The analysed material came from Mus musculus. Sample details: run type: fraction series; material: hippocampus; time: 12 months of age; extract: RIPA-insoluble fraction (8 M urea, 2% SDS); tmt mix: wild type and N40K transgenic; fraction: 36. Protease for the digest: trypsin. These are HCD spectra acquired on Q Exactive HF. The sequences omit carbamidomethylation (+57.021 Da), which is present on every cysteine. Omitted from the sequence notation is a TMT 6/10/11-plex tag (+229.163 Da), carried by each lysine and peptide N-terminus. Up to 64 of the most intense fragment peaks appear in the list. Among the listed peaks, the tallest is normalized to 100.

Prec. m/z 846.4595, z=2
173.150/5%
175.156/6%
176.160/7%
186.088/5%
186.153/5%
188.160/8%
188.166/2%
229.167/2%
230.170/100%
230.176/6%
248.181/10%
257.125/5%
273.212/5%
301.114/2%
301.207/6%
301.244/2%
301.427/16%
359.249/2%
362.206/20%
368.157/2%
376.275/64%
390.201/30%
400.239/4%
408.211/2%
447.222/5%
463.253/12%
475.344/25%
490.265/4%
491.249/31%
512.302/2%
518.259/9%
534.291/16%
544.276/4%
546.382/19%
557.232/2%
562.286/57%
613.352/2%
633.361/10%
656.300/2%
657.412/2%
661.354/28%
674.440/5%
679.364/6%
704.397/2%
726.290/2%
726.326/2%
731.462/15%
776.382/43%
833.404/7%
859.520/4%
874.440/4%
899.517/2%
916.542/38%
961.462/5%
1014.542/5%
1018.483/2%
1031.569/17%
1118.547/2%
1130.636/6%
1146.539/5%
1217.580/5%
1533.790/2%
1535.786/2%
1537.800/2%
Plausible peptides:
- CTAVN(deam)GQGQAVK (almost certain)
Molecular formula: C65[13C]8H124N18[15N]2O23S
Precursor mass error: -2.0 ppm
Share of listed intensity explained: 82%
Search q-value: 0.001
Protein's organism: Mus musculus
Observed mass: 1690.904 Da
Fragment assignments:
173.150/5% = unassigned
175.156/6% = unassigned
176.160/7% = unassigned
186.088/5% = int(GQ)
186.153/5% = unassigned
188.160/8% = unassigned
188.166/2% = unassigned
229.167/2% = unassigned
230.170/100% = cleaved tag
230.176/6% = unassigned
248.181/10% = unassigned
257.125/5% = int(GQA)
273.212/5% = unassigned
301.114/2% = int(N(deam)GQ)
301.207/6% = unassigned
301.244/2% = unassigned
301.427/16% = unassigned
359.249/2% = y1-NH3
362.206/20% = a1
368.157/2% = unassigned
376.275/64% = y1
390.201/30% = b1
400.239/4% = unassigned
408.211/2% = unassigned
447.222/5% = unassigned
463.253/12% = a2
475.344/25% = y2
490.265/4% = unassigned
491.249/31% = b2
512.302/2% = unassigned
518.259/9% = unassigned
534.291/16% = a3
544.276/4% = b3-H2O
546.382/19% = y3
557.232/2% = unassigned
562.286/57% = b3
613.352/2% = unassigned
633.361/10% = a4
656.300/2% = unassigned
657.412/2% = y4-NH3
661.354/28% = b4
674.440/5% = y4
679.364/6% = unassigned
704.397/2% = unassigned
726.290/2% = unassigned
726.326/2% = unassigned
731.462/15% = y5
776.382/43% = b5
833.404/7% = b6
859.520/4% = y6
874.440/4% = unassigned
899.517/2% = y7-NH3
916.542/38% = y7
961.462/5% = b7
1014.542/5% = y8-NH3
1018.483/2% = b8
1031.569/17% = y8
1118.547/2% = a9
1130.636/6% = y9
1146.539/5% = b9
1217.580/5% = b10
1533.790/2% = unassigned
1535.786/2% = unassigned
1537.800/2% = unassigned